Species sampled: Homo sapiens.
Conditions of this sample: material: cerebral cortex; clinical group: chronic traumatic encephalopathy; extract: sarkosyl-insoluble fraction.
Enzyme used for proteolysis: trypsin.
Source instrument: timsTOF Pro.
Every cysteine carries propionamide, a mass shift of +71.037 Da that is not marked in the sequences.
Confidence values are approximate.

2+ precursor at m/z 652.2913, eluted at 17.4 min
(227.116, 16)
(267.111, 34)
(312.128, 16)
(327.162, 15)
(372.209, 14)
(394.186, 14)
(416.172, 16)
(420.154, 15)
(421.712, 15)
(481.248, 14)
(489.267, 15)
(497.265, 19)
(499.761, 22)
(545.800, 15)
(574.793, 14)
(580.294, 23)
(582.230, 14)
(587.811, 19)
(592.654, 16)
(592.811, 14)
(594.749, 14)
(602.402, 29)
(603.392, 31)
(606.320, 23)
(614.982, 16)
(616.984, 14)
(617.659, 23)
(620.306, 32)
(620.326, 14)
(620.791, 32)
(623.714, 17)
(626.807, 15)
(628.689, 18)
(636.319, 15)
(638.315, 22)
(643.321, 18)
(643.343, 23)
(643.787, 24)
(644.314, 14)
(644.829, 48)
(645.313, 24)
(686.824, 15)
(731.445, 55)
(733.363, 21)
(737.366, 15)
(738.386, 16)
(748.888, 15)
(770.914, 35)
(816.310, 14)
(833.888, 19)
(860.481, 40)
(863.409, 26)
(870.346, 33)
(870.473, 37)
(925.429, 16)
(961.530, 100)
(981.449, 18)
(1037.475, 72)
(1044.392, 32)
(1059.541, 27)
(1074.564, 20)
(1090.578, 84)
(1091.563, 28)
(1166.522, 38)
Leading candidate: HEGVSCDACLK (secure, 99%)
Chemical formula: C52H86N16O19S2
Theoretical neutral mass: 1302.5697 Da
Backbone bonds with an ion: 5 of 10
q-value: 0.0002
Source protein: E3 ubiquitin-protein ligase KCMF1 (KCMF1, Q9P0J7)
Order not fixed by the main ion series: G3-C6, D7-A8, L10-K11
Peaks accounted for:
(227.116, 16) [?]
(267.111, 34) [b(2)]
(312.128, 16) [?]
(327.162, 15) [?]
(372.209, 14) [?]
(394.186, 14) [?]
(416.172, 16) [?]
(420.154, 15) [?]
(421.712, 15) [?]
(481.248, 14) [?]
(489.267, 15) [?]
(497.265, 19) [?]
(499.761, 22) [?]
(545.800, 15) [?]
(574.793, 14) [?]
(580.294, 23) [?]
(582.230, 14) [?]
(587.811, 19) [?]
(592.654, 16) [?]
(592.811, 14) [?]
(594.749, 14) [?]
(602.402, 29) [?]
(603.392, 31) [?]
(606.320, 23) [?]
(614.982, 16) [?]
(616.984, 14) [?]
(617.659, 23) [?]
(620.306, 32) [y(5)]
(620.326, 14) [?]
(620.791, 32) [?]
(623.714, 17) [?]
(626.807, 15) [?]
(628.689, 18) [?]
(636.319, 15) [?]
(638.315, 22) [?]
(643.321, 18) [?]
(643.343, 23) [?]
(643.787, 24) [precursor-NH3^2+]
(644.314, 14) [?]
(644.829, 48) [?]
(645.313, 24) [?]
(686.824, 15) [?]
(731.445, 55) [?]
(733.363, 21) [?]
(737.366, 15) [?]
(738.386, 16) [?]
(748.888, 15) [?]
(770.914, 35) [?]
(816.310, 14) [?]
(833.888, 19) [?]
(860.481, 40) [?]
(863.409, 26) [?]
(870.346, 33) [b(8)]
(870.473, 37) [?]
(925.429, 16) [?]
(961.530, 100) [?]
(981.449, 18) [?]
(1037.475, 72) [y(9)]
(1044.392, 32) [b(9)]
(1059.541, 27) [?]
(1074.564, 20) [?]
(1090.578, 84) [?]
(1091.563, 28) [?]
(1166.522, 38) [y(10)]